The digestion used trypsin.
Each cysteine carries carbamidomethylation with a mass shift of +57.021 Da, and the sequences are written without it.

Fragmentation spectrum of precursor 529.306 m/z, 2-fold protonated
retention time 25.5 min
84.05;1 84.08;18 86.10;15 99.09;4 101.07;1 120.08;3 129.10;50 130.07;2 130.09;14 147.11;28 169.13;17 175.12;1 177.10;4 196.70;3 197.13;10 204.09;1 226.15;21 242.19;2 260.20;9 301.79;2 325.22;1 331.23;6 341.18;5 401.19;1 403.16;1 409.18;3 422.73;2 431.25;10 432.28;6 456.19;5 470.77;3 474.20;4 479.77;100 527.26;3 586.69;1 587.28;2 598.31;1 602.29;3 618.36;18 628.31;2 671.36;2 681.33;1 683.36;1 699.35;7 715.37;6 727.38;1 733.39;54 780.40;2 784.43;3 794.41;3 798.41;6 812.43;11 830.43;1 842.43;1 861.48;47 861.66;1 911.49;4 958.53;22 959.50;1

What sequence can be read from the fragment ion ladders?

Precursor: m/z 529.306; charge: 2+; neutral mass: 1056.597 Da.

For the y series, read from the C-terminus and start from water plus a proton (19.018):
y1 147.11: +128.09 = K
y2 260.20: +113.09 = L/I
y3 331.23: +71.03 = A
y4 432.28: +101.05 = T
y5 618.36: +186.08 = W
y6 733.39: +115.03 = D
y7 861.48: +128.09 = K
y8 958.53: +97.05 = P
Step from the final y ion to the whole peptide (MH+): 99.07 = V

Here is the b series, read from the N-terminus and starting from a proton (1.007):
b2 197.13: +196.12 = perhaps P + V (order unknown)
b3 325.22: +128.09 = K
b? 727.38: +402.16 = unidentified residues
b? 798.41: +71.03 = A
b? 911.49: +113.08 = L/I
The whole peptide (MH+ - H2O) lies 128.10 above the last b ion, matching K

The matched sequence, VPKDWTALK, has a theoretical mass of 1056.597 Da. The mass differences alone cannot distinguish L from I.

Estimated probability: 99%
Peak annotations:
ion	m/z
K-NH3 immonium	84.08
L/I immonium	86.10
y1-H2O	129.10
y1-NH3	130.09
y1	147.11
a2	169.13
b2	197.13
internal-PK	226.15
y2-H2O	242.19
y2	260.20
b3	325.22
y3	331.23
internal-PKD	341.18
internal-DWT	403.16
y7-NH3++	422.73
y7++	431.25
y4	432.28
y8-H2O++	470.77
internal-DWTA	474.20
y8++	479.77
internal-PKDW	527.26
y5	618.36
internal-PKDWT	628.31
internal-PKDWTA	699.35
y6-H2O	715.37
b6	727.38
y6	733.39
b7-H2O	780.40
b7	798.41
y7	861.48
b8	911.49
y8	958.53